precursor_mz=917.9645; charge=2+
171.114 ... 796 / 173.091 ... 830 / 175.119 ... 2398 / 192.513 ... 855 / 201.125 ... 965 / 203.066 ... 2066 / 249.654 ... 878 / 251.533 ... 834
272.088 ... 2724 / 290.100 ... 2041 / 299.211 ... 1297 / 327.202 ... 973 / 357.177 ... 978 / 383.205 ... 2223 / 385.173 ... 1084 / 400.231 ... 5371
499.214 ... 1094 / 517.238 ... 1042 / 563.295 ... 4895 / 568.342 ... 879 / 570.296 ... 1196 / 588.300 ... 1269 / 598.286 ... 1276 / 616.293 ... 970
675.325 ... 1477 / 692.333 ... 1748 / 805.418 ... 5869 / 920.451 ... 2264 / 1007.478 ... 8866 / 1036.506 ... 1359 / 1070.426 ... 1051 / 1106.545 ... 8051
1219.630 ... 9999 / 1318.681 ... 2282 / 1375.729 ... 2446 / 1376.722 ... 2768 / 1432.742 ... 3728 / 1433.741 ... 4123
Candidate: SDSLGGVVISDLEYPQR
Assignment confidence: high
Not ruled out: SDSLGGVIVSDLEYPQR (very low)
These differ by one swap of neighbours.
Elemental formula: C79H127N21O29; Monoisotopic mass: 1833.9109 Da; Precursor mass error: +2.0 ppm; Matched intensity: 78%; Measured neutral mass: 1833.914 Da; Order not shown by the fragments: S1-D2, V8-I9, P15-Q16
Marked peaks for the leading candidate: 175.119 -> y1 | 400.231 -> y3 | 563.295 -> y4 | 692.333 -> y5 | 805.418 -> y6 | 920.451 -> y7 | 1007.478 -> y8 | 1219.630 -> y10 | 1318.681 -> y11 | 1375.729 -> y12 | 1432.742 -> y13 | 203.066 -> b2 | 290.100 -> b3 | 616.293 -> b7 | 383.205 -> y3-NH3 | 272.088 -> b3-H2O | 385.173 -> b4-H2O | 499.214 -> b6-H2O | 598.286 -> b7-H2O | 588.300 -> a7 | 171.114 -> LG internal | 201.125 -> SL internal | 327.202 -> LGGV internal | 1376.722 -> y12 13C | 1433.741 -> y13 13C

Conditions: The protease used was trypsin. The experiment used Orbitrap Fusion Lumos as its mass spectrometer.